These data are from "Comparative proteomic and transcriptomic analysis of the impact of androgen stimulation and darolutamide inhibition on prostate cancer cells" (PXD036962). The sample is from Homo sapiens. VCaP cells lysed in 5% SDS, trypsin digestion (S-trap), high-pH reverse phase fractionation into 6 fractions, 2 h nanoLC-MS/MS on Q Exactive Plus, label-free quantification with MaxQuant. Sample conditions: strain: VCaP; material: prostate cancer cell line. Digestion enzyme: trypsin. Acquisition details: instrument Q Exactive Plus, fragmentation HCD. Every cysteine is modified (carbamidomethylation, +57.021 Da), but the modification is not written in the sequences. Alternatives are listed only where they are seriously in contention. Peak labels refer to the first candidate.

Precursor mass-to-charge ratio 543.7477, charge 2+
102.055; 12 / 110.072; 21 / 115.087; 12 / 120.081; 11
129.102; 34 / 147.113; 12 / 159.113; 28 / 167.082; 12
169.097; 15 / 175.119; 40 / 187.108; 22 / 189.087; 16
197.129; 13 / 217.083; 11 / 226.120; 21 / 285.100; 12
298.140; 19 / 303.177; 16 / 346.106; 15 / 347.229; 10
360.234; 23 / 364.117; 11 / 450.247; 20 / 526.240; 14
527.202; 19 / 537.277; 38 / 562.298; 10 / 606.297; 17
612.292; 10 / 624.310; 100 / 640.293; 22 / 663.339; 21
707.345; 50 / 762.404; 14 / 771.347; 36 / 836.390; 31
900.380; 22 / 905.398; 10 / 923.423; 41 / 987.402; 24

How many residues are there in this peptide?
Length: 9 residues.

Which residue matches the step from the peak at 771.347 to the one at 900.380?
The match is glutamate (E): gap 129.033, residue mass 129.043.

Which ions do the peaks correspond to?
m/z 624.310: y5
m/z 707.345: y6-CH4SO
m/z 923.423: y8-CH4SO
m/z 175.119: y1
m/z 537.277: y4
m/z 771.347: y6
m/z 836.390: y7-CH4SO
m/z 159.113: a2
m/z 187.108: b2
m/z 900.380: y7
m/z 450.247: y3
m/z 298.140: b3-H2O
m/z 606.297: y5-H2O
m/z 303.177: y2
m/z 189.087: int(SE-CO)
m/z 169.097: b2-H2O
m/z 346.106: int(SEM[+15.9949]-H2O)
m/z 102.055: Imm-E
m/z 364.117: int(SEM[+15.9949])
m/z 217.083: int(SE)
m/z 120.081: Imm-F

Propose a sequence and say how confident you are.
VSEM[+15.9949]SSFQR (0.99)
Probable second peptide in the scan: M[+15.9949]HNQIPQVTSDGKR/3 at m/z 542.94, with b2 285.100, y3 360.234, b4 527.202, y5 562.298, y6 663.339